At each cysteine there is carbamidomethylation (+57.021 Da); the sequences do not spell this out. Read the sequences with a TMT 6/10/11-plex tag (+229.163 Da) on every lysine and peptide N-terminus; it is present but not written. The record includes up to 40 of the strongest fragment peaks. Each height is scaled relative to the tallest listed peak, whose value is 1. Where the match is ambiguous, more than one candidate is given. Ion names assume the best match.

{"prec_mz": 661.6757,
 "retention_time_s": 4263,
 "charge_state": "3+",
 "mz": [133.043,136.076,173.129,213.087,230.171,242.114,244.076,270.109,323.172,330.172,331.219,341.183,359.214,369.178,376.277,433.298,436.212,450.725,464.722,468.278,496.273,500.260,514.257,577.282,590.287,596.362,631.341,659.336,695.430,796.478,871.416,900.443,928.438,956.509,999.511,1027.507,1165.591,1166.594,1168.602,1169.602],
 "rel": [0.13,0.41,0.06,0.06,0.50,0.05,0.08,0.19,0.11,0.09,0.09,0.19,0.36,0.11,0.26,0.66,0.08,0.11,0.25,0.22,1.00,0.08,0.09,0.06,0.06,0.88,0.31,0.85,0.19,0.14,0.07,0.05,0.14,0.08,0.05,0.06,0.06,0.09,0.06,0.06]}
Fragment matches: 376.277 -> y1 +K, 433.298 -> y2 +G, 596.362 -> y3 +Y, 695.430 -> y4 +V, 796.478 -> y5 +T, 956.509 -> y6 +C, 359.214 -> b1 +E, 496.273 -> b2 +H, 659.336 -> b3 +Y, 330.172 -> b3++, 871.416 -> b5 +PN[Deamidated], 436.212 -> b5++, 928.438 -> b6 +G, 464.722 -> b6++, 1027.507 -> b7 +V, 514.257 -> b7++, 331.219 -> a1, 468.278 -> a2, 631.341 -> a3, 900.443 -> a6, 999.511 -> a7, 213.087 -> int. PN[Deamidated], 270.109 -> int. PN[Deamidated]G, 369.178 -> int. PN[Deamidated]GV, 133.043 -> imm. C(cam), 136.076 -> imm. Y, 230.171 -> tag ion
Matches:
- EHYPN[Deamidated]GVCTVYGK: high
Molecular formula: C83[13C]8H137N19[15N]2O26S | Theoretical neutral mass: 1981.9973 Da | Precursor error: +4.0 ppm | Backbone bonds with an ion: 11 of 12 | From protein: F-actin-capping protein subunit alpha-2 (Capza2, P47754) | Residues whose order the peaks leave open: P4-N5

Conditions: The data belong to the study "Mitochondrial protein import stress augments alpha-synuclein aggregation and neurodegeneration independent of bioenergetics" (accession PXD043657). The biological source of the sample is Mus musculus. Mouse model of Parkinson disease expressing A53T alpha-synuclein was compared with the same model carrying a mild mitochondrial protein import clogger (Ant1 mutant). Detergent-insoluble fractions of spinal cord were analysed by TMT proteomics to find co-aggregating mitochondrial proteins. The sample: material: spinal cord, Triton X-100 insoluble fraction; extract: 0.5% Triton X-100 insoluble fraction. The peptides come from proteins digested with trypsin. The instrument was Orbitrap Fusion Lumos.